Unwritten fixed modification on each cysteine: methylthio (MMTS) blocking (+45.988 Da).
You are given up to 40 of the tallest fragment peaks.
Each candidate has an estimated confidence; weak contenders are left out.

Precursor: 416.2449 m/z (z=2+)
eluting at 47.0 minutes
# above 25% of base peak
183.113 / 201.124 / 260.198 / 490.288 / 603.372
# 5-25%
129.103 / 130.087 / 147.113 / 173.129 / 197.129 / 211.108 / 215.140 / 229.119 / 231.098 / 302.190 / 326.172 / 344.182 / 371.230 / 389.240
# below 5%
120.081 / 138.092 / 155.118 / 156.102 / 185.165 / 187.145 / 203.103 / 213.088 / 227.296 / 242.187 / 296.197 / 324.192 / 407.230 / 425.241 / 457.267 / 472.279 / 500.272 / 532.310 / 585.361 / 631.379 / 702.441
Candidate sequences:
1. EVITELK, 50%
2. EVLTELK, 50%
Mass alone cannot separate the I and L versions.
Fragment matches (first sequence):
129.103: y1-H2O
130.087: y1-NH3
147.113: y1
187.145: internal IT-CO
197.129: internal IT-H2O
201.124: a2
203.103: internal TE-CO
211.108: b2-H2O
213.088: internal TE-H2O
215.140: internal IT
229.119: b2
231.098: internal TE
242.187: y2-H2O
260.198: y2
302.190: y5²⁺
324.192: b3-H2O
326.172: internal ITE-H2O
344.182: internal ITE
371.230: y3-H2O
389.240: y3
425.241: b4-H2O
457.267: internal ITEL
472.279: y4-H2O
490.288: y4
585.361: y5-H2O
603.372: y5
702.441: y6

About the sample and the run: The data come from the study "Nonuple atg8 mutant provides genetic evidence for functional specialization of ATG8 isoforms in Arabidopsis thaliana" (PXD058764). Organism of origin: Arabidopsis thaliana. Sample details: strain: Col-0; material: seedlings, 7-day-old; extract: streptavidin pull-down of biotinylated proteins, on-bead trypsin digest. Proteolysis: trypsin. Setup: Orbitrap Exploris 480, HCD.